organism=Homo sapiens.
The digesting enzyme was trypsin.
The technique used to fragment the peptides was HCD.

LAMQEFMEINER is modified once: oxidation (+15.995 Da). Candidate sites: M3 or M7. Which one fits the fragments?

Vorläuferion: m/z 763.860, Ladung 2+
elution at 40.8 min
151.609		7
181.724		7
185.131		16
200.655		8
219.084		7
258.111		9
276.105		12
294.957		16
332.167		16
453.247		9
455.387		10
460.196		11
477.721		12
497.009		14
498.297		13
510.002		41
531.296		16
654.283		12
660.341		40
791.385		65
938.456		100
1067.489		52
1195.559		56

Looking at y6 at 791.385, y7 at 938.456 and y9 at 1195.559, the match is with M3, not with M7. M3 is the site: LAM[Oxidation]QEFMEINER.

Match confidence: 0.99
Assignments: 185.131: b2; 219.084: int(AM[Oxidation]); 258.111: int(QE); 276.105: int(M[Oxidation]Q); 332.167: b3; 531.296: y4; 660.341: y5; 791.385: y6; 938.456: y7; 1067.489: y8; 1195.559: y9